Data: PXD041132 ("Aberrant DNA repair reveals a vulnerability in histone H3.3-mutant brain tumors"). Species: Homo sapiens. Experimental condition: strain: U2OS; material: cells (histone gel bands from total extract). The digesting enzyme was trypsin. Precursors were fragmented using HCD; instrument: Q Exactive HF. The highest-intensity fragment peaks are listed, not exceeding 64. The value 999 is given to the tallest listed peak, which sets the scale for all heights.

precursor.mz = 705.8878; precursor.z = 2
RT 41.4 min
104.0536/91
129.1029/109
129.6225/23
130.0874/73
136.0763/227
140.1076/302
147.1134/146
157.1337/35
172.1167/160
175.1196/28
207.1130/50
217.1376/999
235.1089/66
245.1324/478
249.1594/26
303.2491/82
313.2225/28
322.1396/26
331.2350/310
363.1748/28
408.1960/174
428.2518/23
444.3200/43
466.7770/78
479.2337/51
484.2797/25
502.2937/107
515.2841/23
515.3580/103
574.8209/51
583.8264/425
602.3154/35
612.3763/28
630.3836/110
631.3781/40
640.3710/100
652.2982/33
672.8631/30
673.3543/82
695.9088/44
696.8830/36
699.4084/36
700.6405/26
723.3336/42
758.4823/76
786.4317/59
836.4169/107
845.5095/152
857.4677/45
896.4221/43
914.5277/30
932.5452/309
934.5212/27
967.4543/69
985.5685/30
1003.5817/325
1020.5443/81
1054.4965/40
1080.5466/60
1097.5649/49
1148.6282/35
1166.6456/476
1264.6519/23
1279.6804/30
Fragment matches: 217.1376 a2, 245.1324 b2, 1166.6456 y10, 583.8264 y10^2+, 1003.5817 y9, 331.2350 y2, 932.5452 y8, 136.0763 Imm-Y, 408.1960 b3, 845.5095 y7, 147.1134 y1, 630.3836 y5, 129.1029 y1-H2O, 502.2937 y9^2+, 515.3580 y4, 640.3710 y11^2+, 104.0536 Imm-M, 466.7770 y8^2+, 758.4823 y6, 130.0874 y1-NH3, 967.4543 b9, 235.1089 internal YA, 1080.5466 b10, 479.2337 b4, 574.8209 y10-H2O^2+, 207.1130 internal YA-CO, 444.3200 y3, 896.4221 b8, 696.8830 p-H2O^2+, 1148.6282 y10-H2O, 914.5277 y8-H2O, 985.5685 y9-H2O, 612.3763 y5-H2O, 313.2225 y2-H2O, 322.1396 internal YAS, 484.2797 internal DAIK[Propionyl], 428.2518 internal KDAI
Candidates:
- MIYASSKDAIK[Propionyl]K 90%
Mods: propionylation on K11 | Share of listed intensity explained: 78% | Cleavages seen: 11 of 11 | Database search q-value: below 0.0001 | Residues whose order the peaks leave open: none